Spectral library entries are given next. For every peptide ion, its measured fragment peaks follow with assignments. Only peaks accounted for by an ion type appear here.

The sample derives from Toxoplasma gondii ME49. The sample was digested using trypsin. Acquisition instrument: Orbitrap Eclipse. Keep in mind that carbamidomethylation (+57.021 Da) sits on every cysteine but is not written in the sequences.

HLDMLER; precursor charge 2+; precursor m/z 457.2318
84.044	3	Imm-E-H2O
86.096	12	Imm-L/I
102.055	3	Imm-E
104.052	3	Imm-M
110.071	100	Imm-H
112.087	2	Imm-R-NH3
158.092	4	y1-NH3
175.119	23	y1
219.080	2	internal-DM-CO
223.155	40	a2
229.118	2	internal-LD
243.134	2	internal-LE
247.075	5	internal-DM
251.150	24	b2
287.136	4	y2-NH3
304.164	3	y2
348.167	6	b3-H2O
360.158	6	internal-LDM
366.177	4	b3
400.220	5	y3-NH3
417.246	4	y3
448.228	2	p-H2O++
489.200	1	internal-DMLE
497.221	4	b4
548.287	36	y4
610.304	2	b5
646.291	3	y5-NH3
663.313	63	y5
739.338	2	b6
776.396	56	y6
Estimated probability: 99%

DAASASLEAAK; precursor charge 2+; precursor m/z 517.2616
84.081	20	Imm-K-NH3
86.096	60	Imm-L/I
102.055	14	Imm-E
129.102	23	y1-H2O
130.087	12	y1-NH3
147.113	19	y1
159.077	82	a2
187.072	100	b2
201.124	28	y2-NH3
215.140	36	internal-LE-CO
218.155	12	y2
243.135	38	internal-LE
258.110	20	b3
289.187	11	y3
327.131	15	b4-H2O
415.227	10	y9-H2O++
418.228	14	y4
531.319	16	y5
618.352	33	y6
689.389	59	y7
776.419	90	y8
847.457	55	y9
Estimated probability: 99%